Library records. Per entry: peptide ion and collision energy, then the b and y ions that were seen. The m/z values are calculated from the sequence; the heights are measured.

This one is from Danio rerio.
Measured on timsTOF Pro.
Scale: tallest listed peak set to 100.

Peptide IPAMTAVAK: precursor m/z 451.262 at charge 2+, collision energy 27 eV
317.218 11 y3
388.255 31 y4
489.303 11 y5
620.344 52 y6
691.381 100 y7
788.433 43 y8

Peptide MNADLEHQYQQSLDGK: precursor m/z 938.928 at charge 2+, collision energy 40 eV
317.128 54 b3
319.161 61 y3
432.155 54 b4
432.245 65 y4
519.277 19 y5
545.239 61 b5
647.336 58 y6
674.281 47 b6
775.394 42 y7
811.340 56 b7
938.458 100 y8
939.399 98 b8
1066.516 35 y9
1203.575 46 y10
1230.521 19 b10
1332.618 49 y11

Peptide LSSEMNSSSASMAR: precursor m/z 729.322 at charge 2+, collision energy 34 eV
201.123 73 b2
246.156 45 y2
288.155 62 b3
377.197 100 y3
417.198 38 b4
464.229 64 y4
535.266 75 y5
548.238 96 b5
622.298 100 y6
662.281 16 b6
709.330 89 y7
749.313 69 b7
796.362 58 y8
836.345 62 b8
910.405 58 y9
923.378 20 b9
1041.445 82 y10
1170.488 35 y11
1257.520 42 y12
1344.552 27 y13

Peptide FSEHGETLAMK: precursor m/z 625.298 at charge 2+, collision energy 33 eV
235.108 38 b2
278.153 100 y2
349.190 30 y3
364.150 45 b3
462.274 55 y4
501.209 65 b4
558.231 61 b5
563.322 46 y5
687.273 43 b6
692.365 73 y6
749.386 73 y7
788.321 96 b7
886.445 76 y8
901.405 48 b8
972.442 30 b9
1015.488 36 y9
1102.520 11 y10
1103.483 14 b10

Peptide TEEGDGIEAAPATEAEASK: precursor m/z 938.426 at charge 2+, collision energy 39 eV
234.145 70 y2
305.182 31 y3
360.140 100 b3
417.162 50 b4
434.225 16 y4
505.262 66 y5
532.189 73 b5
589.210 40 b6
634.304 46 y6
702.294 66 b7
735.352 39 y7
806.389 29 y8
831.337 54 b8
902.374 90 b9
903.442 73 y9
973.411 97 b10
974.479 31 y10
1045.516 59 y11
1174.559 66 y12
1287.643 16 y13
1344.664 31 y14

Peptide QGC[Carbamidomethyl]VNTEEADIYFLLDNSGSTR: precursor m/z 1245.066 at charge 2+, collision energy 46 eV
420.220 76 y4
507.252 29 y5
621.295 43 y6
660.277 25 b6
736.322 43 y7
789.320 43 b7
849.406 100 y8
962.490 55 y9
989.399 25 b9
1109.559 59 y10

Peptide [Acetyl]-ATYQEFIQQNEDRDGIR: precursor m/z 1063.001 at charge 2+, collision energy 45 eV
345.224 76 y3
378.166 46 b3
506.225 8 b4
616.353 100 y5
635.267 43 b5
731.379 25 y6
895.420 33 b7

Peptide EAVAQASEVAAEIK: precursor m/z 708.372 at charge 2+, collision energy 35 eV
201.087 13 b2
260.197 29 y2
300.155 30 b3
371.193 76 b4
389.239 83 y3
460.277 29 y4
499.251 23 b5
531.314 100 y5
570.288 19 b6
630.382 64 y6
657.320 23 b7
759.425 37 y7
786.363 30 b8
846.457 68 y8
885.431 6 b9
917.494 75 y9
956.468 17 b10
1045.552 20 y10
1116.589 42 y11
1156.548 4 b12
1215.658 5 y12

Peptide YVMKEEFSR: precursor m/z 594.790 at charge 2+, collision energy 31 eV
394.180 17 b3
409.219 52 y3
538.262 100 y4
651.317 28 b5
667.305 42 y5
795.400 58 y6
926.440 11 y7
927.428 38 b7

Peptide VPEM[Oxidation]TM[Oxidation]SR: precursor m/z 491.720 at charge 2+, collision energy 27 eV
197.128 48 b2
262.151 22 y2
326.171 22 b3
409.186 58 y3
510.234 67 y4
574.254 20 b5
657.269 100 y5
721.290 34 b6
786.312 74 y6
883.365 57 y7

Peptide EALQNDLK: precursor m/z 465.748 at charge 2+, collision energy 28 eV
260.197 49 y2
375.224 60 y3
489.267 16 y4
617.325 100 y5
730.409 69 y6
801.446 45 y7